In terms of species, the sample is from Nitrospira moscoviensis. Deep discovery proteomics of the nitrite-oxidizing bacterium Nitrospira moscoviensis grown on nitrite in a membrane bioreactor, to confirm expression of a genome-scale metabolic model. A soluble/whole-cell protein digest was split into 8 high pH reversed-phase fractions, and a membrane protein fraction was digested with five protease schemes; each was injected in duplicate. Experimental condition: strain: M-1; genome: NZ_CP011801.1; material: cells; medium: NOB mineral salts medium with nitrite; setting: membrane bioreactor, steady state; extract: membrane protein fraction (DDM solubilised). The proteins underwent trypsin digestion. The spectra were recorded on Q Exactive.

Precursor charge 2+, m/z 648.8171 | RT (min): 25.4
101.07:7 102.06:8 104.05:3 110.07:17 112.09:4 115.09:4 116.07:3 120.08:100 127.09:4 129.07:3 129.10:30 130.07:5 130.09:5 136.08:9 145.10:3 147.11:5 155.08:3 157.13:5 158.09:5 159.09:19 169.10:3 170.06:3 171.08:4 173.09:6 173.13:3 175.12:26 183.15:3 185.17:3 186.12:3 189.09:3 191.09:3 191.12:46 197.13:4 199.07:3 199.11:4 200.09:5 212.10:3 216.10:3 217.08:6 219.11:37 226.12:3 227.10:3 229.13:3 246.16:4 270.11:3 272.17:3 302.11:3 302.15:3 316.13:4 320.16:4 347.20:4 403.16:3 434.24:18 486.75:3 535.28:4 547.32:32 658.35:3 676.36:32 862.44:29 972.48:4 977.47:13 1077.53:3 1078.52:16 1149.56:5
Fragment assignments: 175.12 (y1), 246.16 (y2), 347.20 (y3), 434.24 (y4), 547.32 (y5), 676.36 (y6), 862.44 (y7), 977.47 (y8), 1078.52 (y9), 1149.56 (y10), 219.11 (b2), 320.16 (b3), 158.09 (y1-NH3), 229.13 (y2-NH3), 658.35 (y6-H2O), 302.15 (b3-H2O), 191.12 (a2), 145.10 (int. AT-CO), 155.08 (int. AT-H2O), 171.08 (int. ST-H2O), 173.09 (int. AT), 189.09 (int. ST), 199.07 (int. TN(deam)-H2O), 217.08 (int. TN(deam)), 302.11 (int. N(deam)W), 316.13 (int. WE), 403.16 (int. TN(deam)W), 102.06 (imm E), 112.09 (imm R-NH3), 120.08 (imm F), 159.09 (imm W)
Interpretation: FATN(deam)WELSTAR
Confidence: 99%
Lower-ranked matches: -
Mods: deamidation on N4 | Calculated monoisotopic mass: 1295.6146 Da | Matched intensity: 73% | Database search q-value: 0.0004 | Protein's organism: Nitrospira moscoviensis